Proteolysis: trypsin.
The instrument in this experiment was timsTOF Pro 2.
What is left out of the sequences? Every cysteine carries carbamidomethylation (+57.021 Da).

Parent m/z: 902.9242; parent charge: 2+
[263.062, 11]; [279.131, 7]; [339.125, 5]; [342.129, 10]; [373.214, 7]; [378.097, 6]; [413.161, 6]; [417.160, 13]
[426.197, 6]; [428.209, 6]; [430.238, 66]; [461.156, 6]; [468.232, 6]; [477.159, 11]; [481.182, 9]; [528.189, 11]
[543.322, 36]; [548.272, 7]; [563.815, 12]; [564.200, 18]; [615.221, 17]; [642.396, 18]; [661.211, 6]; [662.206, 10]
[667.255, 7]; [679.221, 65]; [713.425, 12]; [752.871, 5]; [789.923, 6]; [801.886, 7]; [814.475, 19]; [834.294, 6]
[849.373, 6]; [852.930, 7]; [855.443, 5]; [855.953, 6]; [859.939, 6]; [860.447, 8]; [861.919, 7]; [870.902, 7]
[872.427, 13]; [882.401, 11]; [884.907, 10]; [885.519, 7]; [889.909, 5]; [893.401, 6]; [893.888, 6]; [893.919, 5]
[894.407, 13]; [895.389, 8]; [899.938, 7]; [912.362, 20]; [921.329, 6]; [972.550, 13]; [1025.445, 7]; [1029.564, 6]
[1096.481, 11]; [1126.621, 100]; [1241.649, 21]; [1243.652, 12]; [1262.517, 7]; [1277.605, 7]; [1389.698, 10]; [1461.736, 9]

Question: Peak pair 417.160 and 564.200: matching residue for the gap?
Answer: Spacing 147.040 -> methionine (M) with oxidation, residue mass 147.035.

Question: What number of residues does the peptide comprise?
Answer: Residues: 18.

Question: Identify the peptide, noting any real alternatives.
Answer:
1) SDVDM(ox)DPGSATAVLGPTR (confidence 99%)

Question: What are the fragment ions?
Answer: y3 = 373.214, y4 = 430.238, y5 = 543.322, y6 = 642.396, y7 = 713.425, y8 = 814.475, y9 = 885.519, y10 = 972.550, y11 = 1029.564, y12 = 1126.621, y12++ = 563.815, y13 = 1241.649, y16++ = 801.886, b4 = 417.160, b5 = 564.200, b6 = 679.221, b13 = 1262.517, b6-CH4SO = 615.221, b6-H2O = 661.211, prec-H2O++ = 893.919, prec-NH3++ = 894.407, DM(ox)D internal = 378.097

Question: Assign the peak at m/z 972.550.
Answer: m/z 972.550 is identified as y10, representing the last 10 residues (SATAVLGPTR), charge 1+.